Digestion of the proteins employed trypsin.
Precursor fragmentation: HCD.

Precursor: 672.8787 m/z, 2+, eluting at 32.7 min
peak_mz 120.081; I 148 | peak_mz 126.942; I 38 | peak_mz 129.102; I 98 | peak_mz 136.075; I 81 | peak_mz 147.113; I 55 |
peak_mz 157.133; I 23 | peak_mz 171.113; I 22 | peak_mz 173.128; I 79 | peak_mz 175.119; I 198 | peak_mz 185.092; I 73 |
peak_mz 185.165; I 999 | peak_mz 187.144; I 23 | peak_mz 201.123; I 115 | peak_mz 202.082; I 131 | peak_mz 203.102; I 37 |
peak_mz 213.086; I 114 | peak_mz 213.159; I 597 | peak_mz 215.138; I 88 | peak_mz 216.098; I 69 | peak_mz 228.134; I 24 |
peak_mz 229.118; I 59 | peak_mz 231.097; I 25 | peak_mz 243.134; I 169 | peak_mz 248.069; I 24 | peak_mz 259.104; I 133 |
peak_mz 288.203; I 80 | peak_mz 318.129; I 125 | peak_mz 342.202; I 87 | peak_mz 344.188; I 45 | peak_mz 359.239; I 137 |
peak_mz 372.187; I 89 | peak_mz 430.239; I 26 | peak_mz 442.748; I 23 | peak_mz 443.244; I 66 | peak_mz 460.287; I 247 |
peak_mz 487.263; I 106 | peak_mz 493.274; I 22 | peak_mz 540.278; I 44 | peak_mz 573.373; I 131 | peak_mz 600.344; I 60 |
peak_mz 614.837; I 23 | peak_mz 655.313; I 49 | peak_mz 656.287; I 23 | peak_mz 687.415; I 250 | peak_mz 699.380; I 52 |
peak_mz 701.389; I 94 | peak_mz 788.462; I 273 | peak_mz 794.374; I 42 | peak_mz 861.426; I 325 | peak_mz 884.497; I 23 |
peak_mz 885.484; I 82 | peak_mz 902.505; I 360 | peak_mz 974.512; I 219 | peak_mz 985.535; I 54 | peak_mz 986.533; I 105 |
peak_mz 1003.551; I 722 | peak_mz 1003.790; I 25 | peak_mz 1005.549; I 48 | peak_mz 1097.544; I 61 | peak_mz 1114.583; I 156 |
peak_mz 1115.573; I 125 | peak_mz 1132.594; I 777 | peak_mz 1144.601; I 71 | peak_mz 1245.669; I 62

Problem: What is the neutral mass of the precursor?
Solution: 1343.743 Da; that is (m/z − 1.00728) times 2.

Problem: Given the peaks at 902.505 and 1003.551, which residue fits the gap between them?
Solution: The separation is 101.046, consistent with threonine (T) at residue mass 101.048.

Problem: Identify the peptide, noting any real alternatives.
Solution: {"VLETNTNLTALR": "very strong"}

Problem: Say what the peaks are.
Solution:
- 175.12: y1
- 288.20: y2
- 359.24: y3
- 460.29: y4
- 573.37: y5
- 687.42: y6
- 788.46: y7
- 902.51: y8
- 1003.55: y9
- 1132.59: y10
- 1245.67: y11
- 213.16: b2
- 342.20: b3
- 884.50: y8-H2O
- 442.75: y8-H2O²⁺
- 985.54: y9-H2O
- 493.27: y9-H2O²⁺
- 1114.58: y10-H2O
- 1115.57: y10-NH3
- 185.17: a2
- 187.14: int LT-CO
- 203.10: int ET-CO
- 213.09: int ET-H2O
- 215.14: int LT
- 216.10: int TN
- 228.13: int NL
- 231.10: int ET
- 243.13: int LE
Probably co-isolated: NSGLIC[Carbamidomethyl]TLGPASR (2+), giving b2 202.08, b3 259.10, b4 372.19, y4 430.24, y5 487.26, y6 600.34, y7 701.39, y8 861.43, y9 974.51